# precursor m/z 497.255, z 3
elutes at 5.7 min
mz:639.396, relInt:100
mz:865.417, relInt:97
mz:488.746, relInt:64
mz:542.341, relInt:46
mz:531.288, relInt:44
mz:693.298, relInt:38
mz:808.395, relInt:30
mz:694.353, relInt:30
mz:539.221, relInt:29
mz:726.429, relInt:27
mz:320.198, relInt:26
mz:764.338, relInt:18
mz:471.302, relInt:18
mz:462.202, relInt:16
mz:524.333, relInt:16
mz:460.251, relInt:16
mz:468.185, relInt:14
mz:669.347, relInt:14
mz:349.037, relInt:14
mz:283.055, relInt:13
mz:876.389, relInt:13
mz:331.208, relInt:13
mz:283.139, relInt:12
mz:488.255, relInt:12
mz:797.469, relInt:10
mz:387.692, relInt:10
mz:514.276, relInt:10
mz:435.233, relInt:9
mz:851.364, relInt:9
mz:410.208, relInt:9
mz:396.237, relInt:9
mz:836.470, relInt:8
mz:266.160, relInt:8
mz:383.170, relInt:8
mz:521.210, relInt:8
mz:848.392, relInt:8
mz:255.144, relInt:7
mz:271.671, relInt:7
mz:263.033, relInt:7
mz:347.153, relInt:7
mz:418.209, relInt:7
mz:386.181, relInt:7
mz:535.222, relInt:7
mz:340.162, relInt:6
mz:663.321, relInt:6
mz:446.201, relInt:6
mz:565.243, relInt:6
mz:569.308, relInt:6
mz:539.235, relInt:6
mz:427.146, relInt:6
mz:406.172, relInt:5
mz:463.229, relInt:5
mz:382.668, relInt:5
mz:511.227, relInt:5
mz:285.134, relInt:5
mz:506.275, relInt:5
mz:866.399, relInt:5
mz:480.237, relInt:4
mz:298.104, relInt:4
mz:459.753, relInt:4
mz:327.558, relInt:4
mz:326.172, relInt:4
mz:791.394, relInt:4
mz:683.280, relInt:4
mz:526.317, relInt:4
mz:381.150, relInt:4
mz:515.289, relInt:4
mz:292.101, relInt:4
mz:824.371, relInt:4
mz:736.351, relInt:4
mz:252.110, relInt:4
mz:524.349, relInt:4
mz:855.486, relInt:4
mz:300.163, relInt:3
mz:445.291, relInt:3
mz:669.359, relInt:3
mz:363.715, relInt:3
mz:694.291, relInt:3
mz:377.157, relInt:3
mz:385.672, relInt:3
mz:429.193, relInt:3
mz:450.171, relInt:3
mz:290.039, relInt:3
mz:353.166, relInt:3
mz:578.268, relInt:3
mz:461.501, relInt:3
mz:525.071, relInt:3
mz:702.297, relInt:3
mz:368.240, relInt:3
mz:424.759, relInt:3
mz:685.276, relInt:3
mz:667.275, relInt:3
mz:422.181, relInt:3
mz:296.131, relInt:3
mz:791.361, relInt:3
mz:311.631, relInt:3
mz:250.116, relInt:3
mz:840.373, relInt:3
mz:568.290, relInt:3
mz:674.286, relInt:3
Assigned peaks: y6 (639.396) | y5 (542.341) | b8 (693.298) | b6 (539.221) | y7 (726.429) | y6++ (320.198) | b9 (764.338) | y4 (471.302) | int. PAARK (524.333) | b5 (468.185) | y8 (797.469) | b10 (851.364) | int. PAAR (396.237) | y9-H2O (836.470) | b6-H2O (521.210) | y5++ (271.671) | b8++ (347.153) | y12++ (569.308) | b9++ (382.668) | a6 (511.227) | int. HGDA (381.150) | y7++ (363.715) | b5-H2O (450.171) | b3 (296.131)
Peptide matches: {"GTHGDAPGASPAARKP": "99%"}
Mods: none
Calculated mass: 1488.7433 Da
Share of listed intensity explained: 38%
Bond coverage: 9 of 15
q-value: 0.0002
Protein: Sortilin-related receptor (Sorl1, O88307)
Position in protein: 61-76
Order taken from the database: G1-H3, P7-G8, A13-P16

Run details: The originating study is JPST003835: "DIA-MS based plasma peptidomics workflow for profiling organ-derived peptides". Biological source: Mus musculus. Experimental condition: material: cerebellum; extract: endogenous peptide extract. The peptides went into the measurement without being digested by a protease. Spectrometer: timsTOF HT.